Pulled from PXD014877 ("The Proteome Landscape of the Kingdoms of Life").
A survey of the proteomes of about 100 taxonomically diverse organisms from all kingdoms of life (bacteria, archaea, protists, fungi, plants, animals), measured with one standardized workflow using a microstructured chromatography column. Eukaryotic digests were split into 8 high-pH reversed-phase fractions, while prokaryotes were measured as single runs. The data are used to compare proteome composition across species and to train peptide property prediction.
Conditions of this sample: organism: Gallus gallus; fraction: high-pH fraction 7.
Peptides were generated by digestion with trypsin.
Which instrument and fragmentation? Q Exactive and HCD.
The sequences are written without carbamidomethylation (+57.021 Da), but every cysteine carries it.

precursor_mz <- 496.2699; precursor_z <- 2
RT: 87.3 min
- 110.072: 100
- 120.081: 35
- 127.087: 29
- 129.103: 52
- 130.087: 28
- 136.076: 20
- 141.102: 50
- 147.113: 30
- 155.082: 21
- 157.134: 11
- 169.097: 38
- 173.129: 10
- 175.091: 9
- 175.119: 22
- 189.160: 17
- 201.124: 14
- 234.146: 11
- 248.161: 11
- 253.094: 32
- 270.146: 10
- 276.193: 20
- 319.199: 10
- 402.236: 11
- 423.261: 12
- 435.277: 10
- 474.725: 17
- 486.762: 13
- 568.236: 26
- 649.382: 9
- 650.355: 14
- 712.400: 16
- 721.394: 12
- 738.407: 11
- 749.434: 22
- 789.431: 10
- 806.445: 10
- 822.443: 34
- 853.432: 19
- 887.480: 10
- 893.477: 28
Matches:
- ANGNTVFLR - 70%
- PATGKLEM(+15.99)K via the M+1 peak - 15%
- another sequence or form - 15%
More than one peptide fits the precursor and some of the fragments.
Observed mass: 990.525 Da
Peaks accounted for, assuming the first:
m/z 120.08: F immonium
m/z 749.43: y6
m/z 175.12: y1
m/z 806.45: y7
m/z 789.43: y7-17
m/z 435.28: y3